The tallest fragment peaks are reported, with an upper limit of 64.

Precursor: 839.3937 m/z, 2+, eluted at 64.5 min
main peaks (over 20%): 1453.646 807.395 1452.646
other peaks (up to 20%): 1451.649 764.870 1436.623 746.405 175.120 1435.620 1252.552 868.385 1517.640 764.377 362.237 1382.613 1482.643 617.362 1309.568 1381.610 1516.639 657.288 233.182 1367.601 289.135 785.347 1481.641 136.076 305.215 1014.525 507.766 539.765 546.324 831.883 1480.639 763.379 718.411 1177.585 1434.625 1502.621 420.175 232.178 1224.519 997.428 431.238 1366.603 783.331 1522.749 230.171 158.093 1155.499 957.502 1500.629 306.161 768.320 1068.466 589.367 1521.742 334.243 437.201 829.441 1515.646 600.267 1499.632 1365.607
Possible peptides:
1. [TMTpro]-GPSAEM[Oxidation]QGYMMR	0.90
Molecular formula: C63[13C]7H113N17[15N]2O22S3; Error: +5.0 ppm; Matched intensity: 37%; Bond coverage: 10 of 11; Order not shown by the fragments: P2-S3
Ions assigned: 175.120 y1+, 306.161 y2+, 437.201 y3+, 600.267 y4+, 657.288 y5+, 785.347 y6+, 362.237 b1+, 546.324 b3+, 617.362 b4+, 746.405 b5+, 158.093 y1-NH3+, 289.135 y2-NH3+, 420.175 y3-NH3+, 768.320 y6-NH3+, 868.385 y7-CH4SO+, 997.428 y8-CH4SO+, 1068.466 y9-CH4SO+, 1155.499 y10-CH4SO+, 1252.552 y11-CH4SO+, 829.441 b6-CH4SO+, 957.502 b7-CH4SO+, 1014.525 b8-CH4SO+, 1177.585 b9-CH4SO+, 334.243 a1+, 589.367 a4+, 718.411 a5+, 807.395 precursor-CH4SO++, 136.076 Imm-Y, 305.215 cleaved tag

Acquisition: The sample analysed here came from Mus musculus. The sample: run type: fraction series; material: hippocampus; fraction: 40. The proteins were cleaved with trypsin. MS/MS on Orbitrap Exploris 480, fragmentation by HCD.